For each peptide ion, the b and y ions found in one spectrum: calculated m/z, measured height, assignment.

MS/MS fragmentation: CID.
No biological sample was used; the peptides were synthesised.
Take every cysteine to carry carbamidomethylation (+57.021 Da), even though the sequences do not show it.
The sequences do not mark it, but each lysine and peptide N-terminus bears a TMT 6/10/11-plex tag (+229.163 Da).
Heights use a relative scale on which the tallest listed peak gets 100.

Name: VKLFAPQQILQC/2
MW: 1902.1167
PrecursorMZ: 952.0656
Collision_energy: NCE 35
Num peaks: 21
307.107 2 y(2)
420.191 3 y(3)
533.275 2 y(4)
621.902 6 b(7)(2+)
661.334 1 y(5)
685.932 33 b(8)(2+)
686.497 40 b(2)
742.474 82 b(9)(2+)
787.950 2 y(11)(2+)
789.392 2 y(6)
799.581 83 b(3)
863.045 100 b(11)(2+)
886.445 22 y(7)
1017.686 48 b(5)
1104.551 3 y(9)
1217.635 1 y(10)
1242.797 6 b(7)
1370.856 6 b(8)
1483.940 11 b(9)
1574.893 2 y(11)
1597.024 10 b(10)

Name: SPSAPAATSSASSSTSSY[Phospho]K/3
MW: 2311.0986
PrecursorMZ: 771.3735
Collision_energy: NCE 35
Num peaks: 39
317.202 8 b(1)
353.672 1 y(3)(2+)
376.276 43 y(1)
397.188 3 y(4)(2+)
447.712 6 y(5)(2+)
491.228 13 y(6)(2+)
501.287 9 b(3)
534.744 12 y(7)(2+)
572.324 28 b(4)
578.260 10 y(8)(2+)
613.779 28 y(9)(2+)
619.305 86 y(2)
657.295 50 y(10)(2+)
669.377 5 b(5)
700.811 24 y(11)(2+)
706.337 45 y(3)
740.414 76 b(6)
751.335 100 y(12)(2+)
786.853 4 y(13)(2+)
793.369 55 y(4)
811.451 18 b(7)
822.372 2 y(14)(2+)
870.898 3 y(15)(2+)
894.417 29 y(5)
906.417 4 y(16)(2+)
912.499 13 b(8)
981.449 19 y(6)
998.459 5 y(18)(2+)
999.531 8 b(9)
1068.481 11 y(7)
1086.563 8 b(10)
1155.513 11 y(8)
1157.600 13 b(11)
1226.550 3 y(9)
1244.632 7 b(12)
1313.582 2 y(10)
1331.664 5 b(13)
1418.696 2 b(14)
1519.744 1 b(15)

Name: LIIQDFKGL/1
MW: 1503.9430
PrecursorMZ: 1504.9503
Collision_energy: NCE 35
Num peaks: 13
456.338 4 b(2)
546.381 8 y(3)
569.422 8 b(3)
693.450 52 y(4)
697.481 9 b(4)
808.477 13 y(5)
812.508 43 b(5)
936.535 15 y(6)
959.576 16 b(6)
1049.619 19 y(7)
1162.703 20 y(8)
1316.834 100 b(7)
1373.856 37 b(8)